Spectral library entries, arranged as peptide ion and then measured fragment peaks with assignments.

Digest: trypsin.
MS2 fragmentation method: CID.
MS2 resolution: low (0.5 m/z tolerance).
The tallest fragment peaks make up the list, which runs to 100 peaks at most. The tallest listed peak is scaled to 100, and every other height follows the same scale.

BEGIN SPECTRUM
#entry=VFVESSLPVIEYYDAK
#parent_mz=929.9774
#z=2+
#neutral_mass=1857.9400
|m/z|abundance|ion|
|---|---|---|
|447.1|4||
|528.3|5||
|591.2|4||
|592.3|4||
|605.2|5||
|631.6|4||
|633.1|4||
|645.3|5||
|657.2|9||
|659.1|4||
|660.2|4||
|716.2|3||
|719.3|5||
|723.2|5||
|726.4|12||
|744.4|19|b7-H2O|
|762.4|13|b7|
|763.5|6|b7 iso1|
|776.4|22||
|777.4|8||
|788.3|5|y6|
|789.4|7||
|791.0|4||
|807.0|6||
|808.7|5||
|809.5|17||
|810.3|4||
|811.5|4||
|815.2|8||
|823.6|100||
|824.4|25||
|830.6|4||
|840.7|6||
|841.7|5||
|848.0|11||
|851.1|4||
|859.5|13|b8|
|864.8|4||
|872.3|5||
|873.2|3||
|875.4|5||
|876.9|5||
|879.2|4||
|880.6|15|y15 2+|
|881.3|8||
|882.7|12||
|888.2|4||
|889.1|20||
|889.9|8||
|894.1|8||
|895.1|16||
|896.0|4||
|899.5|5||
|901.2|7||
|902.2|7||
|903.2|12||
|906.3|6||
|907.4|4||
|909.4|8||
|911.4|11||
|912.2|52||
|913.1|90||
|914.0|8||
|918.5|5||
|920.3|7||
|921.2|10|precursor-H2O 2+|
|923.4|12||
|924.3|5||
|940.4|4|b9-H2O|
|941.4|4||
|968.0|3||
|981.2|4||
|1011.5|12||
|1012.4|4||
|1026.5|4||
|1036.6|7||
|1053.3|6||
|1071.7|6||
|1082.4|11||
|1083.6|6||
|1097.5|89|y9|
|1098.5|41|y9 iso1|
|1099.6|5||
|1117.4|4||
|1136.6|4||
|1137.4|4||
|1138.6|6||
|1139.6|9||
|1140.4|4||
|1183.7|5||
|1199.6|4||
|1200.5|7|b11|
|1210.6|12|y10|
|1211.6|6|y10 iso1|
|1297.6|12|y11|
|1298.6|6|y11 iso1|
|1314.6|5||
|1384.8|9|y12|
|1385.8|5|y12 iso1|
|1612.7|5|y14|
END SPECTRUM
Certainty: 99%

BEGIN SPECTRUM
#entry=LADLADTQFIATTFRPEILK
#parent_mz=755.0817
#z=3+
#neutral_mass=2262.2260
|m/z|abundance|ion|
|---|---|---|
|300.0|12||
|369.1|4||
|413.2|4|b4|
|415.1|4||
|484.2|9|b5|
|515.0|5||
|528.2|4||
|578.5|5||
|588.5|6||
|590.1|4||
|609.8|4||
|617.7|8||
|625.7|4||
|632.0|5||
|638.8|5||
|644.6|11||
|645.7|14||
|648.9|5||
|652.2|4||
|653.1|5||
|658.2|5||
|663.3|7||
|668.0|6||
|673.0|19||
|674.3|8||
|679.4|8||
|680.3|6||
|681.6|5||
|682.5|12||
|688.2|7||
|693.3|11||
|694.0|4||
|697.5|5||
|699.3|4||
|700.9|8||
|703.8|6||
|705.2|4||
|710.6|7||
|713.5|16||
|714.6|8||
|716.8|5||
|718.2|9||
|719.2|19||
|720.0|6||
|720.6|6||
|721.4|11||
|725.4|9||
|727.3|8||
|728.6|12||
|729.5|4||
|730.6|4||
|731.4|5||
|732.4|5||
|735.1|15||
|736.1|4||
|737.1|32||
|738.0|30||
|739.2|4||
|741.2|7||
|743.1|29||
|744.3|8||
|745.6|13||
|746.5|26||
|777.8|4||
|782.6|6||
|783.9|4||
|788.3|10||
|790.7|6||
|795.7|6||
|802.3|5||
|807.4|4||
|833.2|19|y14 2+ or b15 2+|
|833.9|6||
|881.7|16|b16 2+ or y15-H2O 2+|
|890.7|100|y15 2+|
|891.4|14||
|909.1|9||
|917.2|16||
|926.3|79|y16 2+|
|926.9|14||
|947.1|12||
|952.1|4||
|957.1|4||
|964.4|4||
|965.8|18||
|966.8|28||
|982.8|33|y17 2+|
|1002.9|5||
|1011.0|5||
|1022.8|4||
|1031.0|8||
|1040.2|78|y18 2+|
|1041.0|21||
|1058.9|4||
|1068.6|4||
|1075.9|7||
|1076.5|4||
|1077.4|4||
|1078.4|5||
|1081.0|4||
END SPECTRUM
Certainty: 98%

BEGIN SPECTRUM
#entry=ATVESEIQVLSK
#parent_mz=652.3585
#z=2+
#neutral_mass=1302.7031
|m/z|abundance|ion|
|---|---|---|
|234.1|9|y2|
|314.0|6||
|347.3|9|y3|
|401.1|8|b4|
|422.8|6||
|442.0|7||
|446.2|10|y4|
|465.4|8||
|481.4|6||
|492.2|8||
|500.6|11||
|507.1|10||
|521.3|7||
|537.0|9||
|544.3|7||
|549.3|10||
|551.4|8||
|552.7|13||
|554.0|10||
|558.3|7||
|562.9|8||
|565.7|7||
|566.9|10||
|570.1|18||
|573.3|14||
|574.4|14||
|576.6|6||
|580.4|8||
|581.3|9||
|582.3|13||
|583.5|7||
|586.4|13||
|588.9|8||
|589.9|9||
|593.3|12||
|595.0|11||
|597.4|10||
|598.3|8||
|599.2|13|b6-H2O|
|602.4|9||
|603.3|10||
|604.2|11||
|605.5|9||
|611.0|12||
|614.1|12||
|615.0|12||
|616.0|15||
|617.0|28|y11 2+ or b6|
|617.8|23||
|619.1|18||
|619.9|7||
|620.8|13||
|621.8|10||
|625.3|24||
|626.4|18||
|627.7|7||
|629.8|22||
|630.7|11||
|632.0|16||
|633.2|17||
|634.3|79||
|635.2|59||
|636.0|17||
|639.6|10||
|640.6|32||
|641.4|20||
|642.6|20||
|643.5|100|precursor-H2O 2+|
|644.5|18||
|645.8|9||
|673.8|7||
|676.2|10||
|686.4|10||
|687.4|15|y6|
|700.4|7||
|719.6|14||
|754.7|29||
|755.4|34||
|771.2|7||
|772.6|8||
|782.3|18||
|797.4|8||
|811.7|18||
|812.5|12||
|816.6|9|y7|
|839.5|11||
|858.4|7|b8|
|873.1|7||
|876.5|13||
|892.4|7||
|903.4|21|y8|
|904.4|6|y8 iso1|
|957.5|7|b9|
|996.6|6||
|1016.0|8||
|1030.4|11||
|1031.5|20||
|1032.5|22|y9|
|1070.6|26|b10|
|1091.4|10||
END SPECTRUM
Certainty: 99%